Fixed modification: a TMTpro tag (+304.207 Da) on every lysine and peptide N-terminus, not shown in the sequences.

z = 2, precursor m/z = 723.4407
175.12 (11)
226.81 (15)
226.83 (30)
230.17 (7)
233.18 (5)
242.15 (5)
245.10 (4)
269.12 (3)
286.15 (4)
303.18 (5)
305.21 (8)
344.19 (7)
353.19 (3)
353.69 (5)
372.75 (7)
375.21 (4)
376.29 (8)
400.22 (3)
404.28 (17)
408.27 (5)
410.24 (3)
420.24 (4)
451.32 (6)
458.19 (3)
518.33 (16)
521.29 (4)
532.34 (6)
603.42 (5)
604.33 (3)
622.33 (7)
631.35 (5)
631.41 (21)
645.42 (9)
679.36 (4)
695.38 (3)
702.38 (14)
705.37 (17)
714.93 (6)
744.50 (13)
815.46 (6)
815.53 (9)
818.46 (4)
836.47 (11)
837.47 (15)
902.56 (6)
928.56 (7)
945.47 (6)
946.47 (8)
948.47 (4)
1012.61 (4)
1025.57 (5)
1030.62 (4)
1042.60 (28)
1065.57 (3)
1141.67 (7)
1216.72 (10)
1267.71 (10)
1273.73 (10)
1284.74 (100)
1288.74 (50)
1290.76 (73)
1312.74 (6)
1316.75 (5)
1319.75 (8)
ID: VNLIASQIQR (confidence 99%)
Monoisotopic mass: 1444.8687 Da; Explained intensity: 29%; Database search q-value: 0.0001
Peaks accounted for: 175.12 y1; 303.18 y2; 631.35 y5; 702.38 y6; 815.46 y7; 928.56 y8; 1042.60 y9; 404.28 b1; 518.33 b2; 631.41 b3; 744.50 b4; 815.53 b5; 902.56 b6; 1030.62 b7; 286.15 y2-NH3; 1025.57 y9-NH3; 1012.61 b7-H2O; 376.29 a1; 603.42 a3; 714.93 precursor-NH3++; 400.22 int IASQ; 305.21 cleaved tag

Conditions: Enzymatic digestion was performed using trypsin. The experiment used Orbitrap Fusion Lumos as its mass spectrometer.